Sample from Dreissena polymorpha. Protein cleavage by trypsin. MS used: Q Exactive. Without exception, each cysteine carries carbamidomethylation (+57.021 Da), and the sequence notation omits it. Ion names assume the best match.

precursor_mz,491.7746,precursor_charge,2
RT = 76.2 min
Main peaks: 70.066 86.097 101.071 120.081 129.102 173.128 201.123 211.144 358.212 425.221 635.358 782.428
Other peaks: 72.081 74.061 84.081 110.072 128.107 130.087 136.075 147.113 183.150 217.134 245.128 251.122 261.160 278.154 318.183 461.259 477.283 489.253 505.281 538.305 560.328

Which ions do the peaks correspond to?
y1 = 147.113; y2 = 278.154; y3 = 425.221; y4 = 538.305; y5 = 635.358; y5 2+ = 318.183; y6 = 782.428; b2 = 201.123; y1-H2O = 129.102; y1-NH3 = 130.087; a1 = 74.061; a2 = 173.128; PL-CO internal = 183.150; PL internal = 211.144; FP-CO internal = 217.134; FP internal = 245.128; LF internal = 261.160; FPL internal = 358.212; PLFM internal = 489.253; FPLF internal = 505.281; immonium P = 70.066; immonium V = 72.081; immonium K-NH3 = 84.081; immonium L/I = 86.097; immonium F = 120.081

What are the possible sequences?
TVFPLFMK
Probability correct: 99%
Lower-ranked matches: n/a

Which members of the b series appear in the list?
b2.